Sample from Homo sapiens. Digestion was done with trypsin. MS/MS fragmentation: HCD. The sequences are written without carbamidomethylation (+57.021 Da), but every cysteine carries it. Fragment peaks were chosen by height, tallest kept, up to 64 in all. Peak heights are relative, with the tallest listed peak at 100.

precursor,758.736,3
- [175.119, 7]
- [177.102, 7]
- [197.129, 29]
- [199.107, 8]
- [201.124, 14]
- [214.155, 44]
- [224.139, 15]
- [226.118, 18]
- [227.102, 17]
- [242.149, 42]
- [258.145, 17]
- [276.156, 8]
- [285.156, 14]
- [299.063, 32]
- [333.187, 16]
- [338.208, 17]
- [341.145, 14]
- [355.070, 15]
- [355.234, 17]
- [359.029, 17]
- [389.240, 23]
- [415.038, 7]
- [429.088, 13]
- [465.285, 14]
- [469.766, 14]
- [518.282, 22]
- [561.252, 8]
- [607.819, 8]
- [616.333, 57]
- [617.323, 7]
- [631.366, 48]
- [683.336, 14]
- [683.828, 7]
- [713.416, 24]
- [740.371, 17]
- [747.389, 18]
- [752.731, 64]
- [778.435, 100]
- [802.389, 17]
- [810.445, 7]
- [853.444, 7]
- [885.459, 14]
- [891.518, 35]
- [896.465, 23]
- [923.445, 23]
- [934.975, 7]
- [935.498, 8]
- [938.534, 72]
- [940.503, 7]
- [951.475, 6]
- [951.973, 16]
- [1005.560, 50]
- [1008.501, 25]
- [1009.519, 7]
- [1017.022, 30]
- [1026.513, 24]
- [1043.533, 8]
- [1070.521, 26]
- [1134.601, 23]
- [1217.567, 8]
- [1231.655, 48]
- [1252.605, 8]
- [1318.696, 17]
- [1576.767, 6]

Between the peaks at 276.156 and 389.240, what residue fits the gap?
The two peaks differ by 113.084; this matches leucine or isoleucine (L/I), residue mass 113.084.

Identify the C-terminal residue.
K, lysine.

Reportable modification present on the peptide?
None.

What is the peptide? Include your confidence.
QLLQSKEESPENLFLELEK (99%)

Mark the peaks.
y2 = 276.156, y3 = 389.240, y4 = 518.282, y5 = 631.366, y6 = 778.435, y7 = 891.518, y8 = 1005.560, y9 = 1134.601, y10 = 1231.655, y10++ = 616.333, y11 = 1318.696, y13 = 1576.767, y17++ = 1017.022, b2 = 242.149, b3 = 355.234, b9 = 1043.533, y2-H2O = 258.145, y10-NH3++ = 607.819, y16-H2O++ = 951.475, y16-NH3++ = 951.973, b2-H2O = 224.139, b3-NH3 = 338.208, b4-H2O = 465.285, b9-NH3 = 1026.513, b11-NH3 = 1252.605, b12-H2O++ = 683.336, b12-NH3++ = 683.828, b13-NH3++ = 740.371, b16-NH3++ = 934.975, a2 = 214.155, p-H2O+++ = 752.731, int PE-CO = 199.107, int PE = 227.102, int PEN = 341.145

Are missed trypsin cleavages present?
No cut occurred after K6, so the count is 1.